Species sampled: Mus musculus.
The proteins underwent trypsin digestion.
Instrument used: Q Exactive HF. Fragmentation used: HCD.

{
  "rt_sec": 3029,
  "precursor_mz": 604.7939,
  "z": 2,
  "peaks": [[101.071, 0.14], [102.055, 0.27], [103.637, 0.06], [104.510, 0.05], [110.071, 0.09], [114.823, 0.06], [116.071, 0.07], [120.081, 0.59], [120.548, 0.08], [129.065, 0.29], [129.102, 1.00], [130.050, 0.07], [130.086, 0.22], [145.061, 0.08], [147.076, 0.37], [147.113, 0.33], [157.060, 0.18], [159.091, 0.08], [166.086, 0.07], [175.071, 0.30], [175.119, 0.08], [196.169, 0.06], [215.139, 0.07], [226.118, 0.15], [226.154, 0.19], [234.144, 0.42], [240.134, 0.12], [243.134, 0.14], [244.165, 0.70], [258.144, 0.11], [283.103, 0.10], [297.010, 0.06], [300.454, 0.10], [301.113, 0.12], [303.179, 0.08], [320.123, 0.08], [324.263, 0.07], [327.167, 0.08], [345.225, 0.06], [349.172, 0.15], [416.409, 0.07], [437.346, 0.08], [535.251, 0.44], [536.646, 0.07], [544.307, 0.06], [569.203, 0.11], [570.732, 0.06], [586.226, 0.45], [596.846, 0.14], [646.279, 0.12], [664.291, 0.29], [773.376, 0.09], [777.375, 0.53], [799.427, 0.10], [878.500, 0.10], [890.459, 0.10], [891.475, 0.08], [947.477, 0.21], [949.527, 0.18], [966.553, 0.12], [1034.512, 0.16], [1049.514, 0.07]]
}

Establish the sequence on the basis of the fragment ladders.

The precursor, m/z 604.7939 with charge state 2+, has neutral mass 1207.573 Da.

y-ion ladder, read starting at the C-terminus, from H2O plus a proton (19.018):
y1 147.113: +128.095 = K
y2 234.144: +87.031 = S
y3 349.172: +115.028 = D
y4 535.251: +186.079 = W
y5 664.291: +129.040 = E
y6 777.375: +113.084 = L/I
y7 890.459: +113.084 = L/I
y8 947.477: +57.018 = G
y9 1034.512: +87.035 = S
Step from the last y ion to MH+: 174.07 = possibly S + S

So far the sequence reads <174.07>SGLLEWDSK, with masses in place of the unread parts. L stands for leucine or isoleucine, which have the same mass.

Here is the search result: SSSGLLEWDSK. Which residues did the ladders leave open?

SS accounts for the 174.07 gap (calc. 174.064).
Peptide mass: 1207.572 Da (calculated).

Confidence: firm, 99%
Annotated peaks:
- 147.113: y1
- 234.144: y2
- 349.172: y3
- 535.251: y4
- 664.291: y5
- 777.375: y6
- 890.459: y7
- 947.477: y8
- 1034.512: y9
- 175.071: b2
- 129.102: y1-18
- 130.086: y1-17
- 646.279: y5-18
- 157.060: b2-18
- 301.113: b4-18
- 147.076: a2
- 240.134: int SGL-18
- 258.144: int SGL
- 102.055: imm. E
- 159.091: imm. W